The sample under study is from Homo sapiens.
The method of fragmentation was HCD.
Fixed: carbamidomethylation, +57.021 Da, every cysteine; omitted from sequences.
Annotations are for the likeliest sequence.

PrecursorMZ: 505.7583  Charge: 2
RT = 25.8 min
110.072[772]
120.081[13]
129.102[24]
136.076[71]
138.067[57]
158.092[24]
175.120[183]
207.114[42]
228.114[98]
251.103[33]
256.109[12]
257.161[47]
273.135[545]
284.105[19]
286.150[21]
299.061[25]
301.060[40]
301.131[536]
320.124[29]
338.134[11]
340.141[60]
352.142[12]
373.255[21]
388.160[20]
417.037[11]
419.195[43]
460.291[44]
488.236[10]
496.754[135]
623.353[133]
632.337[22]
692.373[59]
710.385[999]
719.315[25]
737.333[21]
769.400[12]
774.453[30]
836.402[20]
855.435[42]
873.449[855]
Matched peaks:
175.120,y1 +R
373.255,y3 +VV
460.291,y4 +S
623.353,y5 +Y
710.385,y6 +S
873.449,y7 +Y
301.131,b2 +HY
388.160,b3 +S
737.333,b6 +YSV
836.402,b7 +V
158.092,y1-17
257.161,y2-17
692.373,y6-18
855.435,y7-18
719.315,b6-18
273.135,a2
496.754,p-18^2
251.103,int(YS)
320.124,int(SYS-18)
338.134,int(SYS)
110.072,imm. H
136.076,imm. Y
Plausible peptides:
1) HYSYSVVR (confidence 0.99)
Theoretical neutral mass: 1009.4981 Da
Mass error: +3.9 ppm
Matched intensity: 89%
Bonds covered: 7 of 7
Measured neutral mass: 1009.502 Da
Order not fixed by the main ion series: none